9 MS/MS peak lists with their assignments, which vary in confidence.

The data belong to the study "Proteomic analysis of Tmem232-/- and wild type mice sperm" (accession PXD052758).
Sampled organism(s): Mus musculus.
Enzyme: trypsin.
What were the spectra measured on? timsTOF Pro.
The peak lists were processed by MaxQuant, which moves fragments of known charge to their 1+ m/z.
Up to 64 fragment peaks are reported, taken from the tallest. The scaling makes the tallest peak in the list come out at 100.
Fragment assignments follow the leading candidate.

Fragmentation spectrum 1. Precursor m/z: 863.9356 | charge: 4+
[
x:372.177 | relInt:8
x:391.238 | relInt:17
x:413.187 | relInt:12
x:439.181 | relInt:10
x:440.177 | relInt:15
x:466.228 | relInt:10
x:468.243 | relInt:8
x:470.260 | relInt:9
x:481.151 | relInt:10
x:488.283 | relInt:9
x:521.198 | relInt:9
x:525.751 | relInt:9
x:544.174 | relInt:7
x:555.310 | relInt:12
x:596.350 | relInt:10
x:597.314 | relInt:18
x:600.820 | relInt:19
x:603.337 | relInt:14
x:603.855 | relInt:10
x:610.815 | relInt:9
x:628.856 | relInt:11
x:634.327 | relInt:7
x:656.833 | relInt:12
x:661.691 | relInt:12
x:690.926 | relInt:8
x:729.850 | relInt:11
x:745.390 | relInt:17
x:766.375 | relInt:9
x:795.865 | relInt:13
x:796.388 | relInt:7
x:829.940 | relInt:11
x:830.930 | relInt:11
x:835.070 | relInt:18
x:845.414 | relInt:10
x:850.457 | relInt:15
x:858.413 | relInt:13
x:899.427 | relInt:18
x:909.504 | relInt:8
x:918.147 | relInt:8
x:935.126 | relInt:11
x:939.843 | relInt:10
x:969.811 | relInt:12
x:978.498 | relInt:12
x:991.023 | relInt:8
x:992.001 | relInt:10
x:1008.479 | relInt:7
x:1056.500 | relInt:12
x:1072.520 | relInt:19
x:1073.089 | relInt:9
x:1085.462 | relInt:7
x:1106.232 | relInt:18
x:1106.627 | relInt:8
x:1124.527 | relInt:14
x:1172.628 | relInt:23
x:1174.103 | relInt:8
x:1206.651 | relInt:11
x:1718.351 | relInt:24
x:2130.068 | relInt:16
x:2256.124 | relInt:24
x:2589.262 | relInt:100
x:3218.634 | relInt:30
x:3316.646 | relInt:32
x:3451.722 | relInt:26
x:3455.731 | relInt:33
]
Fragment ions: 372.177 b7-18^2 | 391.238 y3 | 603.337 y10^2 | 656.833 b12^2 | 745.390 y12^2 | 858.413 b8 | 909.504 y15^2 | 991.023 y16^2 | 1124.527 b19^2 | 3218.634 y27
Best match: HPPEN(+0.98)GKPNILNC(+57.02)YVTQFHPPHIEIQMLK
Assignment confidence: about even
Alternatives: HPPENGKPNILN(+0.98)C(+57.02)YVTQFHPPHIEIQMLK - less likely; HPPENGKPN(+0.98)ILNC(+57.02)YVTQFHPPHIEIQMLK - less likely
The fragments leave the site open.

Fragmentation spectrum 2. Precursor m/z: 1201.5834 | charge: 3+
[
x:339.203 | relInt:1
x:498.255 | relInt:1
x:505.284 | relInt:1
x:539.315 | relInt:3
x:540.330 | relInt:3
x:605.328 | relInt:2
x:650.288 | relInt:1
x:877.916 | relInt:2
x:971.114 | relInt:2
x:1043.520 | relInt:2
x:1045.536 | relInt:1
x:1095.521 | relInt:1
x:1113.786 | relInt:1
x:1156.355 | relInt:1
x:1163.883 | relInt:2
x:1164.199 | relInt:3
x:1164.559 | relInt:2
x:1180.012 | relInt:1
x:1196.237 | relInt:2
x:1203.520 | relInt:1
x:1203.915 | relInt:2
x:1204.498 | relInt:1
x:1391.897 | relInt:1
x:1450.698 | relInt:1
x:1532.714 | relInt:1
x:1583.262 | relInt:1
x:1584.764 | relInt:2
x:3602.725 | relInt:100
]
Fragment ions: 339.203 b3 | 539.315 b5 | 605.328 y5 | 1043.520 y20^2 | 1095.521 b11 | 1163.883 y33^3 | 1164.559 y22-17^2 | 1532.714 y29^2 | 1583.262 y30^2 | 3602.725 precursor
Best match: IPQVTPADSGEYVC(+57.02)HVSN(+0.98)GAGSQETSLIVTIESR
Assignment confidence: about even
Alternatives: none in contention

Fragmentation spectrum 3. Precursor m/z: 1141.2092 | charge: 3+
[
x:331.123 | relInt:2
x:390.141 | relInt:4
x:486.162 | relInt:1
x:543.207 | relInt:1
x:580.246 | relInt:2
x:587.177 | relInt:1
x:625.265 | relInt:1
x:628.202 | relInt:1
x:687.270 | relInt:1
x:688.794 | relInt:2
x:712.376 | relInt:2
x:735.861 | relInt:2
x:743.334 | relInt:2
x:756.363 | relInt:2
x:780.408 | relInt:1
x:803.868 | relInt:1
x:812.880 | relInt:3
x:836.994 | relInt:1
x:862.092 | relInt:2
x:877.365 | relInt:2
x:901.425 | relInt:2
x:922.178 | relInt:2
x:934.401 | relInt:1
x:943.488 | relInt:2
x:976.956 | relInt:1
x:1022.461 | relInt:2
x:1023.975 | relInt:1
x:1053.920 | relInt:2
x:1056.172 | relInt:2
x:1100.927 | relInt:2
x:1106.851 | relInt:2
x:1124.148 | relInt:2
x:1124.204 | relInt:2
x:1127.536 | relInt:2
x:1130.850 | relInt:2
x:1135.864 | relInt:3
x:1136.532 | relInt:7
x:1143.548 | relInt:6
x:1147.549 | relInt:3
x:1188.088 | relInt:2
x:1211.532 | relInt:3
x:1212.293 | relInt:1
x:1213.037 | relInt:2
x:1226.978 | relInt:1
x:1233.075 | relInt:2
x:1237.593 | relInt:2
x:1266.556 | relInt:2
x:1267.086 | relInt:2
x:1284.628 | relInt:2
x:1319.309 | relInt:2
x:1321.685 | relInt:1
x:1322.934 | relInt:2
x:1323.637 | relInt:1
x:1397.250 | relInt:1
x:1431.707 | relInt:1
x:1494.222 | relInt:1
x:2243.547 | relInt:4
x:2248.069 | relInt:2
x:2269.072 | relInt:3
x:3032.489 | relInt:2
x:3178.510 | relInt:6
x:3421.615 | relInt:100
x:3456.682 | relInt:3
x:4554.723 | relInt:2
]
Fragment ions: 390.141 b3 | 743.334 y6 | 877.365 b8 | 1237.593 y22^2 | 1323.637 y24^2
Best match: NQM(+15.99)N(+0.98)GTLTAVESFLTINTGPEGLC(+57.02)IHDGTWK
Assignment confidence: about even
Alternatives: none in contention

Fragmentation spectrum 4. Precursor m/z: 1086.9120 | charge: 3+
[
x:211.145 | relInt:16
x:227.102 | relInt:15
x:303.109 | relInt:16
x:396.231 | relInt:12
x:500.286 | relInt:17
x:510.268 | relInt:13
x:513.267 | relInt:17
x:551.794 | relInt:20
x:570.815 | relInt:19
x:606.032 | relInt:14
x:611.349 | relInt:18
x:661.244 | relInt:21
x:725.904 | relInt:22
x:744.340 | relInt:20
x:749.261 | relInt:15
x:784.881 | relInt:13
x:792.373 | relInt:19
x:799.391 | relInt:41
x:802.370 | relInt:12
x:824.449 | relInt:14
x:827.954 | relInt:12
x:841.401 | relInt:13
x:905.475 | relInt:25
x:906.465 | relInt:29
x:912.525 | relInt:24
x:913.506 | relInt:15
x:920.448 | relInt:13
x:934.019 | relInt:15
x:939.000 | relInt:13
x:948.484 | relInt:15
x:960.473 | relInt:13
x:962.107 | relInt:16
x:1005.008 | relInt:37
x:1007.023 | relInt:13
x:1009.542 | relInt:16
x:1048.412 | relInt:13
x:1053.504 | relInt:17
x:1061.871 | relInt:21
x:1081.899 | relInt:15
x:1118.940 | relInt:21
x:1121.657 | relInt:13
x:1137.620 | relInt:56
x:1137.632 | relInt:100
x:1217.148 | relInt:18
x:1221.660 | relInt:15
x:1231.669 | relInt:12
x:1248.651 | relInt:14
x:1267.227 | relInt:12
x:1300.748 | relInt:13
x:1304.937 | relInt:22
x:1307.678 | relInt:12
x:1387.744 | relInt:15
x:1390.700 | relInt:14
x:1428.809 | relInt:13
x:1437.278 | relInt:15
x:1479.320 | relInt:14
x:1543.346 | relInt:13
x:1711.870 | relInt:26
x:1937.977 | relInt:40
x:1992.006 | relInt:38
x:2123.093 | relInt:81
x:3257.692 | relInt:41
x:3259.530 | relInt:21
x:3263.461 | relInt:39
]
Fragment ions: 303.109 b3 | 611.349 y5 | 799.391 b16^2 | 905.475 b18^2 | 912.525 y8 | 960.473 b19-18^2 | 1005.008 b20^2 | 1137.632 y10 | 1221.660 b24-18^2 | 1937.977 b19 | 1992.006 b20-17
Best match: C(+57.02)AATN(+0.98)AAGTTQSHVLLLVQALPQISTPPEIR
Assignment confidence: less likely
Alternatives: C(+57.02)AATNAAGTTQ(+0.98)SHVLLLVQALPQISTPPEIR - less likely
The fragments leave the site open.

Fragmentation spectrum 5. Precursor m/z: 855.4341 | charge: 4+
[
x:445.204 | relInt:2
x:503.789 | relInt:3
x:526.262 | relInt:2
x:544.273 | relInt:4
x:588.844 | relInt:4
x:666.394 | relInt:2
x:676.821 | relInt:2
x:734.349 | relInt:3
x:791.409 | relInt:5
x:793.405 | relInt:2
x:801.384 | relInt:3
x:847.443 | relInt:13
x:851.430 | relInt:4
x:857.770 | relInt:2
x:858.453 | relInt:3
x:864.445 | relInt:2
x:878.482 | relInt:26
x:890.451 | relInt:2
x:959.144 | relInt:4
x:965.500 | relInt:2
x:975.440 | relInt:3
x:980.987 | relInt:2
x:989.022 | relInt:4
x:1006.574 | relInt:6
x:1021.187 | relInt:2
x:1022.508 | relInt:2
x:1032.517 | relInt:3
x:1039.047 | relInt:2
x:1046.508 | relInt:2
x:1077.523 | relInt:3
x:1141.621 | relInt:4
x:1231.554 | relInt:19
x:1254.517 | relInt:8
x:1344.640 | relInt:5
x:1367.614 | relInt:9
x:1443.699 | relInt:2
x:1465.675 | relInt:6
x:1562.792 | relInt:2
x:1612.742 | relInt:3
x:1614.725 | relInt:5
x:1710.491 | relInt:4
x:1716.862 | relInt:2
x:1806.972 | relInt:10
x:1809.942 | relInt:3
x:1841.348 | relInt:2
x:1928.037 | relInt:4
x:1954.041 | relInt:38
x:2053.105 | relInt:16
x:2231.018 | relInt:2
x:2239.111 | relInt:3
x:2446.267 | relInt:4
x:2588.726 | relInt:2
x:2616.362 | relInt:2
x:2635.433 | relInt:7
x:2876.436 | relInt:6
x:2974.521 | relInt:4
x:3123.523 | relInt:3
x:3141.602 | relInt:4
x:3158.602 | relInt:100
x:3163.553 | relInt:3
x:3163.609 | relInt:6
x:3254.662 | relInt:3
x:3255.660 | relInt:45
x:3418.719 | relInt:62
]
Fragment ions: 445.204 b4 | 503.789 y9^2 | 526.262 b5-18 | 544.273 b5 | 588.844 y11^2 | 666.394 y6 | 847.443 y16^2 | 878.482 y8 | 959.144 y27^3 | 1006.574 y9 | 1021.187 y29^3 | 1465.675 b14 | 1562.792 y15-18 | 1612.742 b15 | 1806.972 y17 | 1954.041 y18 | 2053.105 y19 | 2974.521 y28 | 3141.602 y30-17 | 3158.602 y30 | 3255.660 y31 | 3418.719 precursor
Best match: YPPSVVESDAADIVFLIDSSDAVKPDGIAHIR plus a sodium ion in place of a proton (+21.982 Da), site not determined
Assignment confidence: about even
Alternatives: none in contention

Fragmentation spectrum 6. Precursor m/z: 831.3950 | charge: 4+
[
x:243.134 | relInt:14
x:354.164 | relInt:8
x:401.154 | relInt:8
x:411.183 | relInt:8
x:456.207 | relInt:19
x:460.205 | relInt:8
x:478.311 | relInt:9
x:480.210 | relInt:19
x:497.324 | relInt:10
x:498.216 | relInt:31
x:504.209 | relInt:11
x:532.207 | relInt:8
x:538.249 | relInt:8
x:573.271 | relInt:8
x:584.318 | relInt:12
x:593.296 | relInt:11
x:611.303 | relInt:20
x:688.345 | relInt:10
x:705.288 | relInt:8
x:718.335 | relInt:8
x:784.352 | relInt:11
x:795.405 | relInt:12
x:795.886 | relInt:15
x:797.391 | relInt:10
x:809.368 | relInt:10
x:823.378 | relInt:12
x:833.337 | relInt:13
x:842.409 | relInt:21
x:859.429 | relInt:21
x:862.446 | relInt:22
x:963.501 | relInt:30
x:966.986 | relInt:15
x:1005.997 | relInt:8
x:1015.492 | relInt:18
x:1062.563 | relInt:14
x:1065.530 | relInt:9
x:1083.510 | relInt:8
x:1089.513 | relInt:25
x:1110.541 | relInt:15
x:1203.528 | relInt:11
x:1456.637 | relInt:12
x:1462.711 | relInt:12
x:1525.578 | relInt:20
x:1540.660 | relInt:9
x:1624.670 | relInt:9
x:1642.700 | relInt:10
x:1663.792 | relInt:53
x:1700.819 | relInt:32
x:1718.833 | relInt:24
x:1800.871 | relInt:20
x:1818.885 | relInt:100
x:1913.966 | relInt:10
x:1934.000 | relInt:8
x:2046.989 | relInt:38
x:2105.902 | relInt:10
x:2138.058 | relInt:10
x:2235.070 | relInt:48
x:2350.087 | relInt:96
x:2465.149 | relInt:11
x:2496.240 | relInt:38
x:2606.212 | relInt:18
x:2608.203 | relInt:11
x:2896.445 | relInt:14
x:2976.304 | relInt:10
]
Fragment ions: 243.134 b2 | 354.164 b3-18 | 411.183 b4-18 | 478.311 y4-18 | 498.216 b5-18 | 611.303 b6-18 | 795.405 y15^2 | 859.429 y16^2 | 862.446 y8 | 963.501 y9 | 1015.492 y19-17^2 | 1062.563 y10 | 1089.513 y20^2 | 1700.819 y16-17 | 1800.871 y17-18 | 1818.885 y17 | 1913.966 y18-18 | 2046.989 y19 | 2235.070 y21 | 2350.087 y22
Best match: ELEGSLSGSIN(+0.98)GMDITQEGGHFVTGGHDHLVK
Assignment confidence: more likely than not
Alternatives: none in contention

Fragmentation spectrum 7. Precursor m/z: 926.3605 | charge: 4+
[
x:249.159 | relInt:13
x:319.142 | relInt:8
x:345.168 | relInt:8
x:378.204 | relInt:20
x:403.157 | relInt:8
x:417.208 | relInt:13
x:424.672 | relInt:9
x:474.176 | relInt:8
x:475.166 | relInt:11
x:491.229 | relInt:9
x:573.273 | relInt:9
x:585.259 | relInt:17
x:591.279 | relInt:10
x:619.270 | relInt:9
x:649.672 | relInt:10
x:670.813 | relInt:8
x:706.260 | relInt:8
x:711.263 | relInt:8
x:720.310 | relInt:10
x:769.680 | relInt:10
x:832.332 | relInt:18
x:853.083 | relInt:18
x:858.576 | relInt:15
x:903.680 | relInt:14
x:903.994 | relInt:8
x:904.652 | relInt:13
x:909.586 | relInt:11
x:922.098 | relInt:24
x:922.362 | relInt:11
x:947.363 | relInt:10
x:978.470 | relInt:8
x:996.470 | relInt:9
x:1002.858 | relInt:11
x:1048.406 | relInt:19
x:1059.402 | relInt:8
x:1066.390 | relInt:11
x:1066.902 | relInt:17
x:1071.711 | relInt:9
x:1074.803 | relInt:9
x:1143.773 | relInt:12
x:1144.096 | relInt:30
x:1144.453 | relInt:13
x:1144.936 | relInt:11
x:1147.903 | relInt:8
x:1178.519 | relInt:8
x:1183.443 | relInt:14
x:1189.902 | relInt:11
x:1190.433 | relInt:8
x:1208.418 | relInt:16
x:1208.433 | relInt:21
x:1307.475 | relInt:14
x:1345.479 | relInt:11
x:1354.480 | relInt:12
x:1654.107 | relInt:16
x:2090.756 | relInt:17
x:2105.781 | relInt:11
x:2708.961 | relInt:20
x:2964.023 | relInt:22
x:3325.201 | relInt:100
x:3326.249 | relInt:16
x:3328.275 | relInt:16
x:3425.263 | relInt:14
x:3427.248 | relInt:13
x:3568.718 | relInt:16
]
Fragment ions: 249.159 a2 | 378.204 b3 | 474.176 y8^2 | 585.259 y5 | 619.270 internal PYTAGE | 711.263 y18^3 | 832.332 y7 | 922.098 precursor-17^4 | 947.363 y8 | 978.470 b9-18 | 996.470 b9 | 1048.406 y9 | 1066.390 y18^2 | 1189.902 y20^2 | 1190.433 y10-18 | 1208.433 y10 | 1345.479 y23-17^2 | 1654.107 y29-18^2 | 2964.023 y26 | 3325.201 y29
Best match: LYTPYTAGEPC(+57.02)ASC(+57.02)PDHC(+57.02)EDGLC(+57.02)TN(+0.98)SC(+57.02)GHEDK
Assignment confidence: highly likely
Alternatives: none in contention
PTMs: carbamidomethylation on C11, carbamidomethylation on C14, carbamidomethylation on C18, carbamidomethylation on C23, deamidation on N25 and carbamidomethylation on C27 | Calculated mass: 3701.4109 Da | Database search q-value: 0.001 | Protein match: Cysteine-rich secretory protein 1 (Crisp1, Q03401) | Stretches of unproven order: L1-T3, P4-T6, A7-E9, P10-A12, S13-C14, P15-L22, S26-C27, G28-K32

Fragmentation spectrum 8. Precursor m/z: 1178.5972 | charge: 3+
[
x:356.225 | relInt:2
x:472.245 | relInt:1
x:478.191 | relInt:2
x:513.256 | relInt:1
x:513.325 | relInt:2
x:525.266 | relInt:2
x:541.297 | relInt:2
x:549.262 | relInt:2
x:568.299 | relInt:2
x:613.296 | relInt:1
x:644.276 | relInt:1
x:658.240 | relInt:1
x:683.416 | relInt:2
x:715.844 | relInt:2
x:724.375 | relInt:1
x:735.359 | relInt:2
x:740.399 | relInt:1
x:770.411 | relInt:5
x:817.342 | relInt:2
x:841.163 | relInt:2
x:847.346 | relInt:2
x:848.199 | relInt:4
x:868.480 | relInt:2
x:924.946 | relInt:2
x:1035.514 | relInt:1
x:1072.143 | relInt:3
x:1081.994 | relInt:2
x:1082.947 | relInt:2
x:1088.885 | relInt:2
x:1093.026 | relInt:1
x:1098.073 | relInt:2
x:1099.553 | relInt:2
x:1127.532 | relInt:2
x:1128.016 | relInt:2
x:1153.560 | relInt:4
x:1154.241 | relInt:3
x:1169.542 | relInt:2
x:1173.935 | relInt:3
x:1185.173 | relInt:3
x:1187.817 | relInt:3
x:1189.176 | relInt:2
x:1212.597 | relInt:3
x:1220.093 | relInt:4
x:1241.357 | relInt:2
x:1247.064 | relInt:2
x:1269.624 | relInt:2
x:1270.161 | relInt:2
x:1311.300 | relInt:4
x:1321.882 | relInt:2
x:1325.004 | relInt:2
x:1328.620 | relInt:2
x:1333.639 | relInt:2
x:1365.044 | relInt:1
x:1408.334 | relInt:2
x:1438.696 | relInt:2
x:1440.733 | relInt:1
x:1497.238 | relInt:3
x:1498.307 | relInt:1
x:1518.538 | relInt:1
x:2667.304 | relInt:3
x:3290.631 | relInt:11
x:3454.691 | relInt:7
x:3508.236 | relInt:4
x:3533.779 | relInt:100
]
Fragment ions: 525.266 y4 | 541.297 b5 | 868.480 b8 | 1220.093 y21^2 | 1269.624 y22^2 | 1333.639 y23^2 | 1497.238 y26^2 | 3533.779 precursor
Best match: LEIGQDLVQVSVAQYADTVKPEFYLN(+0.98)SYTNK
Assignment confidence: about even
Alternatives: LEIGQDLVQVSVAQ(+0.98)YADTVKPEFYLNSYTNK - less likely
The fragments leave the site open.

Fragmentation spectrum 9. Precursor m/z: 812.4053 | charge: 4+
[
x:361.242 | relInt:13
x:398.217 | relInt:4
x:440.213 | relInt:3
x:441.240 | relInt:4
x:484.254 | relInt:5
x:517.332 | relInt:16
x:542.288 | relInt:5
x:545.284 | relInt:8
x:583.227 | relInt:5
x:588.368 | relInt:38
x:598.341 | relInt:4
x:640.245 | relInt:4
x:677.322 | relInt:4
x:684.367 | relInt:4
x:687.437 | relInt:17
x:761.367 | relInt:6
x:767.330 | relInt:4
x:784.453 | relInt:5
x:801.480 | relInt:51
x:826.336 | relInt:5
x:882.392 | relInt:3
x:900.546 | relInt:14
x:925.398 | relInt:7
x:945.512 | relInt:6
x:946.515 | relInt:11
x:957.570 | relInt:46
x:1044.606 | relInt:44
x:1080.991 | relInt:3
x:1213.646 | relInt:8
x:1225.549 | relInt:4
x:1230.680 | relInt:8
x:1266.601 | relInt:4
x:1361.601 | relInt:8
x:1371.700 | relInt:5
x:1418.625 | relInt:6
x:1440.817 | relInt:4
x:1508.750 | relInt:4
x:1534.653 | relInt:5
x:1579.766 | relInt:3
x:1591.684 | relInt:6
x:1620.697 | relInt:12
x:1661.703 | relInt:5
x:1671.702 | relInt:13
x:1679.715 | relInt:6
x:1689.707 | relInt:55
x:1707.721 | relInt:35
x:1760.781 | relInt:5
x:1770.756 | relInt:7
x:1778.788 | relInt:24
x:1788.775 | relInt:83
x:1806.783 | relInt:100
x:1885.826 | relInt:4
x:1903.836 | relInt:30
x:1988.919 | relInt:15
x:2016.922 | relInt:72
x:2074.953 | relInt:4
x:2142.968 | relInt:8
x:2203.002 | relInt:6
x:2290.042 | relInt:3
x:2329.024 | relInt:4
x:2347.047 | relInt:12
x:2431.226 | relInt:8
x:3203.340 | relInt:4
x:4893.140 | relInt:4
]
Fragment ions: 361.242 y3 | 484.254 internal PIWS | 517.332 y5 | 583.227 b5 | 588.368 y6 | 640.245 b6 | 687.437 y7 | 767.330 b14^2 | 784.453 y8-17 | 801.480 y8 | 826.336 b7 | 900.546 y9 | 925.398 b8 | 957.570 y10 | 1044.606 y11 | 1213.646 y12-17 | 1230.680 y12 | 1361.601 b12 | 1418.625 b13 | 1440.817 y14 | 1679.715 a16 | 1689.707 b16-18 | 1707.721 b16 | 1778.788 a17 | 1788.775 b17-18 | 1806.783 b17 | 1885.826 b18-18 | 1903.836 b18 | 1988.919 a19 | 2016.922 b19 | 2203.002 b20 | 2290.042 b21 | 2329.024 b22-18 | 2347.047 b22
Best match: PTSC(+57.02)HGWVLGEHGDSSVPIWSGVNVAGVTLK
Assignment confidence: highly likely
Alternatives: none in contention
PTMs: carbamidomethylation on C4 | Calculated mass: 3245.5928 Da | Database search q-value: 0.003 | Protein match: L-lactate dehydrogenase C chain (Ldhc, P00342) | Stretches of unproven order: P1-H5, L9-H12, G27-V28, T29-K31